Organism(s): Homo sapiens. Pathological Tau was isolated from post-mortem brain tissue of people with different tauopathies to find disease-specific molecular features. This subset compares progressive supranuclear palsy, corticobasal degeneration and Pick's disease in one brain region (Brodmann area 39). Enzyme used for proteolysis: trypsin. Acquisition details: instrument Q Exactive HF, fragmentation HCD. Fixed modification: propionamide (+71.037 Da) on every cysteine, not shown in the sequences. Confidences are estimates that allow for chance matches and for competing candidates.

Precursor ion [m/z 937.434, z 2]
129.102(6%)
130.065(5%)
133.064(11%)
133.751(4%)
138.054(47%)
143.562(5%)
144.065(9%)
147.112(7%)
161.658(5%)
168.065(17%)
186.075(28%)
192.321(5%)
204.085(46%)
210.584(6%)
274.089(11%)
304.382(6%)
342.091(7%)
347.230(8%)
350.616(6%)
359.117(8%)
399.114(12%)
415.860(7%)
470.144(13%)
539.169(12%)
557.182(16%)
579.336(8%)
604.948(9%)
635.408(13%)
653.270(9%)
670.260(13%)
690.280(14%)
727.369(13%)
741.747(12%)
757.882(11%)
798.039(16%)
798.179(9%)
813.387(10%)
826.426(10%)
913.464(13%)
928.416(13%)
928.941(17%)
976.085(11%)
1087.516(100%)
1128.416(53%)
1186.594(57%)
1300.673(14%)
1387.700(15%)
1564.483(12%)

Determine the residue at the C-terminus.
Lysine [K].

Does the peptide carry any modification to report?
The answer is no.

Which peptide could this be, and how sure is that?
EDDGASIVCSVNHESLK
Probability: 0.99

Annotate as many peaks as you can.
129.102 y1-H2O
147.112 y1
342.091 b3-H2O
347.230 y3
359.117 int DDGA
399.114 b4-H2O
470.144 b5-H2O
557.182 b6-H2O
670.260 b7-H2O
727.369 y6
757.882 y14^2
826.426 y7
913.464 y8
928.416 parent-H2O^2
1087.516 y9
1186.594 y10

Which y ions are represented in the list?
y1, y3, y6, y7, y8, y9, y10 and y14.

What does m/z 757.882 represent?
Ion y14^2 is the peak at m/z 757.882: the last 14 residues (GASIVCSVNHESLK), charge 2+.

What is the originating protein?
Cell adhesion molecule 3 (CADM3, Q8N126), residues 201 to 217.

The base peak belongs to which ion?
The peak at m/z 1087.516 is assigned to y9, which represents the last 9 residues (CSVNHESLK), charge 1+.